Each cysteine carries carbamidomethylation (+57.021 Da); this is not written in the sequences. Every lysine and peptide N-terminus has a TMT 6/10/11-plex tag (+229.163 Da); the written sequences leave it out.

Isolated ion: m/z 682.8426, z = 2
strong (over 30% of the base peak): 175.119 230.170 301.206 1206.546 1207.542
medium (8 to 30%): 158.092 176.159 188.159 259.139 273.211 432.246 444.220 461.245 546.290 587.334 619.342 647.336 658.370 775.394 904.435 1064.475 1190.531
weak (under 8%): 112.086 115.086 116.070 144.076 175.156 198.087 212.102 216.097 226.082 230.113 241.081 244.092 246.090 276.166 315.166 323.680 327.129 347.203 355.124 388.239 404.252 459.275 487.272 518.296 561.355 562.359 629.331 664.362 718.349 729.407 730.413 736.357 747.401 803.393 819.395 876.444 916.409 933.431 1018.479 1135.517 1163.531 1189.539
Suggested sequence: AMNTQENATR [99%]
Monoisotopic mass: 1363.6717 Da | Share of listed intensity explained: 67% | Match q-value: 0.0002 | Neutral mass: 1363.671 Da | Stretches of unproven order: none
Marked peaks:
112.09: immonium R-NH3
158.09: y1-NH3
175.12: y1
198.09: int NT-H2O
212.10: int TQ-H2O
216.10: int NT
226.08: int EN-H2O
230.11: int TQ
230.17: intact tag
244.09: int EN
246.09: int MN
259.14: y2-NH3
273.21: a1
276.17: y2
301.21: b1
347.20: y3
404.25: a2
432.25: b2
444.22: y4-NH3
461.25: y4
518.30: a3
546.29: b3
619.34: a4
629.33: b4-H2O
647.34: b4
718.35: y6
747.40: a5
775.39: b5
819.40: y7
876.44: a6
904.44: b6
916.41: y8-NH3
933.43: y8
1018.48: b7
1064.48: y9

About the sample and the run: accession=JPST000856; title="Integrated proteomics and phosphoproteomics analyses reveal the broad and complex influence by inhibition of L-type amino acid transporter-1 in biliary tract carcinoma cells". The sample was prepared from Homo sapiens. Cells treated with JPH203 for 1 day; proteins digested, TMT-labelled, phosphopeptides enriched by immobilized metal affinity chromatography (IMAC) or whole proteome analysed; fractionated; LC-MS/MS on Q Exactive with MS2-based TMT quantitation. Conditions of this sample: strain: KKU-100; material: biliary tract cancer cells; extract: whole proteome. Cleavage enzyme: trypsin. The instrument used was Q Exactive.